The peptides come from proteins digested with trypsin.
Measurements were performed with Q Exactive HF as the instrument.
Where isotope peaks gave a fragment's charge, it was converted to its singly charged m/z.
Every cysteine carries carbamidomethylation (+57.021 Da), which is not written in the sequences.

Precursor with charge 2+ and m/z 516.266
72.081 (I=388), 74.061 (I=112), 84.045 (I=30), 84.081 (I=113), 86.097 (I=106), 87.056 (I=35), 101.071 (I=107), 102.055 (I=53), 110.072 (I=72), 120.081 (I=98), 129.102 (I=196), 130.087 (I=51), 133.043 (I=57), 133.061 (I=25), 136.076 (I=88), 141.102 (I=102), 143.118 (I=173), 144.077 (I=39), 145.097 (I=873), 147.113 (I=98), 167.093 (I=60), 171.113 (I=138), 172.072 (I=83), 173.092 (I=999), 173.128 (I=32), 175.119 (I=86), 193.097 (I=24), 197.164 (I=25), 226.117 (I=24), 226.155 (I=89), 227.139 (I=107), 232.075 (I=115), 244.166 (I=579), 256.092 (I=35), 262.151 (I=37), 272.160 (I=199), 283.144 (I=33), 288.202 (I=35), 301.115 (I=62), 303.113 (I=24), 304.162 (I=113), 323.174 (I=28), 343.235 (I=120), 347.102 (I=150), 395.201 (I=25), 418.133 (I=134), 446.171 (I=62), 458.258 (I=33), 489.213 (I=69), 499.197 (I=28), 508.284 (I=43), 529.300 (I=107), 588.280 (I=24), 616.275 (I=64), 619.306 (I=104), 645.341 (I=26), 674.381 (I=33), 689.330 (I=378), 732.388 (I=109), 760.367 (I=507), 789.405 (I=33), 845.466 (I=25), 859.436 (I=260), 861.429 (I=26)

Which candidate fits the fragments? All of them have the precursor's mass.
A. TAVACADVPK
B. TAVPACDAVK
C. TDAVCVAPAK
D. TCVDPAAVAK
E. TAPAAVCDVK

Option: A; peptide: TAVACADVPK.

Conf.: fairly high, 90%
Matched peaks: 72.08 [immonium V] | 74.06 [a1+] | 84.08 [immonium K-NH3] | 129.10 [y1-H2O+] | 130.09 [y1-NH3+] | 133.04 [immonium C(cam)] | 143.12 [int AV-CO] | 145.10 [a2+] | 147.11 [y1+] | 171.11 [int AV] | 173.09 [b2+] | 226.16 [y2-H2O+] | 227.14 [y2-NH3+] | 232.08 [int AC] | 244.17 [y2+] | 272.16 [b3+] | 303.11 [int ACA] | 343.24 [y3+] | 347.10 [int CAD] | 446.17 [int CADV] | 458.26 [y4+] | 529.30 [y5+] | 689.33 [y6+] | 760.37 [y7+] | 859.44 [y8+]